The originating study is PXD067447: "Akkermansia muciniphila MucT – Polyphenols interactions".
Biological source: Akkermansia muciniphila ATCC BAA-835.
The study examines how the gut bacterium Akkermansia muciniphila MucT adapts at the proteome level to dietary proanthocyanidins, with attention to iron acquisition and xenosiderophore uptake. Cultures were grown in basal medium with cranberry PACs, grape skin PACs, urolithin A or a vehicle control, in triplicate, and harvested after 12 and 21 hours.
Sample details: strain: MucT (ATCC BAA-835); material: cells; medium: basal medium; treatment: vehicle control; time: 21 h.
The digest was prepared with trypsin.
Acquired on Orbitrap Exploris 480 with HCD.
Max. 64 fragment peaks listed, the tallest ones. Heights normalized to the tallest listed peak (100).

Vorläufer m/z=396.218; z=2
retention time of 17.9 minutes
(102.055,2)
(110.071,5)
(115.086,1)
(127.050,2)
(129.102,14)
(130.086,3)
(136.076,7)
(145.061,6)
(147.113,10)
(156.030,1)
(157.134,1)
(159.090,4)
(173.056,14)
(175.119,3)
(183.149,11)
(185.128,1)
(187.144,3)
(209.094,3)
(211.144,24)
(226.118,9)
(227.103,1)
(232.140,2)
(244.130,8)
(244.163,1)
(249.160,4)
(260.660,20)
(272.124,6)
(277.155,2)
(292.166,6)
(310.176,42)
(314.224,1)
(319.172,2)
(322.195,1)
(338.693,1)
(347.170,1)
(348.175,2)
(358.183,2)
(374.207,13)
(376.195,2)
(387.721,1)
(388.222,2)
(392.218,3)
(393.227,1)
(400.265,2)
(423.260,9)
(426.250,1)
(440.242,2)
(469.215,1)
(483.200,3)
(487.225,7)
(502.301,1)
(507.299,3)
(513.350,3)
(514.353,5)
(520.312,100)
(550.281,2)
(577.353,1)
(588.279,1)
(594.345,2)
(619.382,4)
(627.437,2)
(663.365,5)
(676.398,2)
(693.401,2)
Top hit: DGVPLYK
Estimated probability: 99%
PTMs: none; Theoretical neutral mass: 790.4225 Da; Intensity explained: 75%; Bond coverage: 6 of 6; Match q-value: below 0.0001; From protein: tRNA pseudouridine synthase B (truB, B2UQ50); Location: 132-138; Species: Akkermansia muciniphila; Residues whose order the peaks leave open: none
Peak annotations:
m/z 520.312: y4
m/z 310.176: y2
m/z 211.144: internal PL
m/z 260.660: y4++
m/z 173.056: b2
m/z 129.102: y1-H2O
m/z 374.207: internal PLY
m/z 183.149: internal PL-CO
m/z 147.113: y1
m/z 423.260: y3
m/z 244.130: a3
m/z 136.076: Imm-Y
m/z 272.124: b3
m/z 145.061: a2
m/z 292.166: y2-H2O
m/z 619.382: y5
m/z 249.160: internal LY-CO
m/z 130.086: y1-NH3
m/z 676.398: y6
m/z 277.155: internal LY
m/z 502.301: y4-H2O